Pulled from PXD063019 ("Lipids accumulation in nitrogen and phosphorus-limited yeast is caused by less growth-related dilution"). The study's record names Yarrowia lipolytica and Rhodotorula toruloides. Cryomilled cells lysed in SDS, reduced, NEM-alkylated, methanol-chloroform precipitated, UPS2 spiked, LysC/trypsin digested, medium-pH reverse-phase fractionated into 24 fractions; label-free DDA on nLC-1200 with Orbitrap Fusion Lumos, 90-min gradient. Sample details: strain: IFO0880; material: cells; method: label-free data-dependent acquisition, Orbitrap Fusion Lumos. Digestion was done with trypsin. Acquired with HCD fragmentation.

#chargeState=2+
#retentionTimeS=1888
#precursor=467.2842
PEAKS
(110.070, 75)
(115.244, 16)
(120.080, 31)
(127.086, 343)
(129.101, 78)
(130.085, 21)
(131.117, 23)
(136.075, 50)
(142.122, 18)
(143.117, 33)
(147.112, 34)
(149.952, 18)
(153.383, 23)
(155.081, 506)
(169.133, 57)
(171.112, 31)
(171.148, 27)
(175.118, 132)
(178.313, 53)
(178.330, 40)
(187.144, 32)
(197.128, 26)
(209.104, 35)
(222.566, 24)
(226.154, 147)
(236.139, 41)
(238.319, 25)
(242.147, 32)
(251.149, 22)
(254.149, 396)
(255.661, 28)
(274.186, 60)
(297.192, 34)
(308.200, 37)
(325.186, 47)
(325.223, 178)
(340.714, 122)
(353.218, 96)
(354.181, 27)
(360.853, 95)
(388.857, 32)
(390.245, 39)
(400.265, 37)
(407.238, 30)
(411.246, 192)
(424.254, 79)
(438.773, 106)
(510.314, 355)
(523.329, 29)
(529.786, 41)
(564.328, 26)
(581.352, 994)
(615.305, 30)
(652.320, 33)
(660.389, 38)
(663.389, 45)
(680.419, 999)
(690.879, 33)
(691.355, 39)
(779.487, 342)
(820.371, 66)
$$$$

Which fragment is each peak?
680.42 is y6+, 581.35 is y5+, 155.08 is b2+, 254.15 is b3+, 510.31 is y4+, 127.09 is a2+, 779.49 is y7+, 411.25 is y3+, 325.22 is a4+, 226.15 is a3+, 175.12 is y1+, 340.71 is y6++, 438.77 is y8++, 353.22 is b4+, 424.25 is b5+, 110.07 is imm H, 274.19 is y2+, 169.13 is int(PV-CO), 663.39 is y6-NH3+, 236.14 is b3-H2O+, 390.25 is y7++, 660.39 is b7+, 143.12 is int(VA-CO), 171.11 is int(VA), 407.24 is int(VAVH), 523.33 is b6+, 255.66 is y4++, 564.33 is y5-NH3+, 197.13 is int(PV)

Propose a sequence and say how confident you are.
GPVVAVHVR
Confidence: 0.99

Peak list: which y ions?
y1, y2, y3, y4, y5, y6, y7 and y8.

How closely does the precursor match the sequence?
m/z calculated: 467.2851. Resulting error: -1.9 ppm.

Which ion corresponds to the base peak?
The signal at m/z 680.419 is annotated y6+: the last 6 residues (VAVHVR), charge 1+.

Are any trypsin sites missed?
Missed cleavages: none.